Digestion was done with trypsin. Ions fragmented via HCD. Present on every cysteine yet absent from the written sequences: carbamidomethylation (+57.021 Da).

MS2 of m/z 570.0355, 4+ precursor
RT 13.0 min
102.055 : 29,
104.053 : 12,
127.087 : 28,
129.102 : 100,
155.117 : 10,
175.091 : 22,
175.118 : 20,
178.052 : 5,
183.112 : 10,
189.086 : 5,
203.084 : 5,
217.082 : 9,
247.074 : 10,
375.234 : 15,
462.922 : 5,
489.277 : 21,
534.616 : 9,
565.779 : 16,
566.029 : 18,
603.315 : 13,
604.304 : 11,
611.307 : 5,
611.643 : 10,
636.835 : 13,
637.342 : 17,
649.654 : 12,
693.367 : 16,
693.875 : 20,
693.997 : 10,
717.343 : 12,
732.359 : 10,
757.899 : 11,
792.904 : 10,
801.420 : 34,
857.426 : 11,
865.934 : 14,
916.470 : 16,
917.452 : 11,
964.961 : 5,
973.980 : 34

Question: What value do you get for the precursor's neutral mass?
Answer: (m/z − 1.00728) × 4 = 2276.113 Da.

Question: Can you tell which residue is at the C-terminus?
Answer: That is arginine (R).

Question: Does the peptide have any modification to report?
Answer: No.

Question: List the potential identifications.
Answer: KAMDTESELGRQKAENNSLR 99%

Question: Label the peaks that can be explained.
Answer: imm E 102.055, imm M 104.053, int(AM-28) 175.091, y1 175.118, b2-17 183.112, int(DT-28) 189.086, int(AM) 203.084, int(DT) 217.082, int(MD) 247.074, y3 375.234, y4 489.277, y14^3 534.616, precursor-17^4 565.779, precursor-17^4 iso1 566.029, y5 603.315, y16^3 611.307, y16^3 iso1 611.643, y11^2 636.835, y11^2 iso1 637.342, y17^3 649.654, y6 732.359, y13^2 757.899, y14-17^2 792.904, y14^2 801.420, y15-17^2 857.426, y15^2 865.934, y16^2 916.470, y17-18^2 964.961, y17^2 973.980

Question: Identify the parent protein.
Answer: Testis-specific gene 10 protein (TSGA10, Q9BZW7), residues 185 to 204.

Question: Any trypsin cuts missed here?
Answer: Yes; the enzyme missed 3, after K1, R11 and K13.

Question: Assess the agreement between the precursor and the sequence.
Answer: -2.2 ppm, based on a calculated m/z of 570.0368.

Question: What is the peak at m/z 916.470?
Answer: The ion y16^2 gives the peak at m/z 916.470; it corresponds to the last 16 residues (TESELGRQKAENNSLR), charge 2+.